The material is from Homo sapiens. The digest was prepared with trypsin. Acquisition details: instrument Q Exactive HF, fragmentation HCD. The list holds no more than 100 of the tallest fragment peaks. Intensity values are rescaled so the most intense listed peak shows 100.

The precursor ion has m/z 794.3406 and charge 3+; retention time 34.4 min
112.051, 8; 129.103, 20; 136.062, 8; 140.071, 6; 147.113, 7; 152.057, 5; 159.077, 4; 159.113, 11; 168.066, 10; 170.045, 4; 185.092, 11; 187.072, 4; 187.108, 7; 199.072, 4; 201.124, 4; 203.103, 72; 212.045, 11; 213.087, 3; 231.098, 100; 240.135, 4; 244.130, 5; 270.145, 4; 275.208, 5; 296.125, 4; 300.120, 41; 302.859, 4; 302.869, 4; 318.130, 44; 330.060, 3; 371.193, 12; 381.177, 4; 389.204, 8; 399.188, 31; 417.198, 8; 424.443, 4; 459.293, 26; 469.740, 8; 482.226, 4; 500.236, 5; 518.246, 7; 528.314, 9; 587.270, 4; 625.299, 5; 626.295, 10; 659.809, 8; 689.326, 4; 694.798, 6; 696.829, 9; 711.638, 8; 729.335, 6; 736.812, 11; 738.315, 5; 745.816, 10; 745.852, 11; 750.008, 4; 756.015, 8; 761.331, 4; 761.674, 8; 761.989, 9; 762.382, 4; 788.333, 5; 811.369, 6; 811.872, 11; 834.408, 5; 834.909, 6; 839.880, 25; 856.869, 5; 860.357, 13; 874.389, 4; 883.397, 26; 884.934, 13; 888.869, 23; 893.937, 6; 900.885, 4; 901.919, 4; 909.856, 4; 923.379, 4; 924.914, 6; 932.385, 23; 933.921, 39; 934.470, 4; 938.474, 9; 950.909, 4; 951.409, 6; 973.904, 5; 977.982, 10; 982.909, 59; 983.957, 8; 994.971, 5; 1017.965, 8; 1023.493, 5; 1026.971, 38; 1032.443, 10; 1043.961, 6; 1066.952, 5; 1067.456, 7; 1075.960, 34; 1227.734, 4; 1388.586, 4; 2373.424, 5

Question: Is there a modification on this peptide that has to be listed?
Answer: Yes, the peptide carries oxidation on M9, phosphorylation on S14 and phosphorylation on S18.

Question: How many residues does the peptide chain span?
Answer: Length: 22 residues.

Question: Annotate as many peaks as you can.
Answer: 129.10 -> y1-18, 147.11 -> y1, 159.08 -> int EG-28, 159.11 -> int SV-28, 185.09 -> int SP, 187.07 -> int EG, 187.11 -> int SV, 201.12 -> int VT, 203.10 -> a2, 213.09 -> b2-18, 231.10 -> b2, 275.21 -> y2, 300.12 -> b3-18, 318.13 -> b3, 389.20 -> a4, 399.19 -> b4-18, 417.20 -> b4, 459.29 -> y4, 469.74 -> y8^2, 500.24 -> b5-18, 518.25 -> b5, 528.31 -> y5-98, 587.27 -> b6-18, 626.30 -> y5, 689.33 -> y13-98^2, 694.80 -> y12^2, 738.32 -> y13^2, 761.67 -> p-98^3, 788.33 -> p-18^3, 811.37 -> y15-98^2, 811.87 -> y15-98^2 isotope, 839.88 -> y16-98^2, 856.87 -> y16-64^2, 860.36 -> y15^2, 883.40 -> y17-98^2, 888.87 -> y16^2, 923.38 -> y17-18^2, 932.39 -> y17^2, 933.92 -> y18-98^2, 938.47 -> y8, 950.91 -> y18-64^2, 951.41 -> y18-64^2 isotope, 973.90 -> y18-18^2, 982.91 -> y18^2, 1026.97 -> y20-98^2, 1032.44 -> y19^2, 1043.96 -> y20-64^2, 1066.95 -> y20-18^2, 1067.46 -> y20-17^2, 1075.96 -> y20^2, 1388.59 -> y12

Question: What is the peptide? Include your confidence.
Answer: TESVTSGPM[Oxidation]SPEGS[Phospho]PSKS[Phospho]PSKK
Posterior probability: 98%
Lower-ranked matches: n/a

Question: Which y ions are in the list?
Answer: y1, y2, y4, y5, y8, y12, y13, y15, y16, y17, y18, y19 and y20.

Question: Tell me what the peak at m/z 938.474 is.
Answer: The annotation at m/z 938.474 is y8, which stands for the last 8 residues (PSKSPSKK), charge 1+.

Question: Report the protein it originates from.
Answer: Beta-adducin (ADD2, P35612), residues 684 to 705.

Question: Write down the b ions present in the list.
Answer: b2, b3, b4 and b5.